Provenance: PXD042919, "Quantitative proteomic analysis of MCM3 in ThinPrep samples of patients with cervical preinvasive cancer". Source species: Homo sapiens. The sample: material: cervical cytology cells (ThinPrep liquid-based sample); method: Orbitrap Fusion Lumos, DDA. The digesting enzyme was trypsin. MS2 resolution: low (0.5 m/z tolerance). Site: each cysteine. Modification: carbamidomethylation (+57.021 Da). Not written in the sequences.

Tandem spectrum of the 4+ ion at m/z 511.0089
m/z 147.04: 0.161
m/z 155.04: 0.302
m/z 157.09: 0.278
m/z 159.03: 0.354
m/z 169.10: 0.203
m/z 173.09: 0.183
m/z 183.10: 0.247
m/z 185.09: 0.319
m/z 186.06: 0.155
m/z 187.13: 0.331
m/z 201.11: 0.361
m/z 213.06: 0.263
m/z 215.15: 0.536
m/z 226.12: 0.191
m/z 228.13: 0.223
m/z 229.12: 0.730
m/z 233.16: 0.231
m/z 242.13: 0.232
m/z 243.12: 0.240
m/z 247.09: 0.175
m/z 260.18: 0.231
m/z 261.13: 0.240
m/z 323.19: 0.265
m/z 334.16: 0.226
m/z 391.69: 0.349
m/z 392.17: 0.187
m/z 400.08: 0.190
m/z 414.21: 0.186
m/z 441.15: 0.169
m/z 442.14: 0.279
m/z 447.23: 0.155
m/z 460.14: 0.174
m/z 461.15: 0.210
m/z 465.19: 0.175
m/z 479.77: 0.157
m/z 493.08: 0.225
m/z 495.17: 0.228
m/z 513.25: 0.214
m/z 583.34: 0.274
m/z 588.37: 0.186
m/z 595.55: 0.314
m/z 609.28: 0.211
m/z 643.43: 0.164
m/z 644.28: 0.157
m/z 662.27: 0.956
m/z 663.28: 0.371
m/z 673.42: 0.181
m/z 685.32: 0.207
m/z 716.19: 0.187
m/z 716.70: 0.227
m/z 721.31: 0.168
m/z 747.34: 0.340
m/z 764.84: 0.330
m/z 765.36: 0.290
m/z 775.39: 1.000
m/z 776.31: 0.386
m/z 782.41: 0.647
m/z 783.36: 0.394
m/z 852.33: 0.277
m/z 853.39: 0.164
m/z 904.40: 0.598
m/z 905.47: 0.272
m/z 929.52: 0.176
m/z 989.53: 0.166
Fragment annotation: no ion series assigned
Assignment: none found
Observed mass: 2040.006 Da